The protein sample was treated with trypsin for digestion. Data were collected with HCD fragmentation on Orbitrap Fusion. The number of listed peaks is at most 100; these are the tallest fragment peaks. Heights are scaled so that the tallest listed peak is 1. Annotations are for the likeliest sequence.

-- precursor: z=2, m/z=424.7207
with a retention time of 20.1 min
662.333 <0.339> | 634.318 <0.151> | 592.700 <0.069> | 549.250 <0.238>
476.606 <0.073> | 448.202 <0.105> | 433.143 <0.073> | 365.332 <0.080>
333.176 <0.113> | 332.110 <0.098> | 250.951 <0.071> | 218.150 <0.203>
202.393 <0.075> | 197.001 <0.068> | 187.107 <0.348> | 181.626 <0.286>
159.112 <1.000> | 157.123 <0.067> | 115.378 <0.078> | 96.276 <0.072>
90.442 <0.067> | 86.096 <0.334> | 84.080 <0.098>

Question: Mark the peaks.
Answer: 84.080 [imm(K-NH3)], 86.096 [imm(L/I)], 159.112 [a2+], 187.107 [b2+], 218.150 [y2+], 332.110 [internal-TDD], 333.176 [y3+], 448.202 [y4+], 549.250 [y5+], 662.333 [y6+]

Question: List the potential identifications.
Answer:
- SVITDDAK (prob. 99%)

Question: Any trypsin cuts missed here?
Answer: None present.

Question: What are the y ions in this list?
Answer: y2, y3, y4, y5 and y6.